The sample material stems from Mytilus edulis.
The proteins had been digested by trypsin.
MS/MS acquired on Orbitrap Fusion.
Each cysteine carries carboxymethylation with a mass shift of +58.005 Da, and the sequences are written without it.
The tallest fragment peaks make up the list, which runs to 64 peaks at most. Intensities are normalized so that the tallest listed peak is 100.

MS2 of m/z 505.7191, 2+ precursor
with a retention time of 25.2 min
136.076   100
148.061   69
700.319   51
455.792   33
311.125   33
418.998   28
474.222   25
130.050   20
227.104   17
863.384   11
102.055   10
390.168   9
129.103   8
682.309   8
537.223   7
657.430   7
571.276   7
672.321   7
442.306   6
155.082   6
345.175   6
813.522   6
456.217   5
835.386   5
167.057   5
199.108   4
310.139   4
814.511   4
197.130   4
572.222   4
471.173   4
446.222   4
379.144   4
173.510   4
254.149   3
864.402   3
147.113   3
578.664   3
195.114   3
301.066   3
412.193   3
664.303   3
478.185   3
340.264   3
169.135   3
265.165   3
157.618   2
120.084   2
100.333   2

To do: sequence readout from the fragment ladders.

The neutral mass is 1009.424 Da for the 2+ precursor at m/z 505.7191.

y ladder (C-terminus first), start = water + proton (19.018):
y1 148.061: +129.043 = E
y2 311.125: +163.064 = Y
y4 537.223: +226.098 = possibly E + P
Intact peptide (MH+) less the final y ion: 473.21 = residues not identified by this step

Start at 1.007 (a proton) and follow the b series from the N-terminus:
b? 345.175: +344.168 = residues not identified by this step
b? 474.222: +129.047 = E
b? 571.276: +97.054 = P
b? 700.319: +129.043 = E
b? 863.384: +163.065 = Y
Delta (MH+ - H2O - last b): 129.04 = E

These singly charged ions give only part of the sequence: {344.168}EPEYE.

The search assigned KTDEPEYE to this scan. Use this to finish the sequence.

344.168 = KTD (calculated 344.170)
Its calculated mass is 1009.424 Da, and the precursor gives 1009.424.

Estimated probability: 98%
Annotation: 102.055 E immonium, 130.050 y_1-H2O, 136.076 Y immonium, 148.061 y_1, 199.108 int. EP-CO, 227.104 int. EP, 311.125 y_2, 345.175 b_3, 390.168 int. PEY, 471.173 int. DEPE, 474.222 b_4, 537.223 y_4, 571.276 b_5, 672.321 a_6, 682.309 b_6-H2O, 700.319 b_6, 835.386 a_7, 863.384 b_7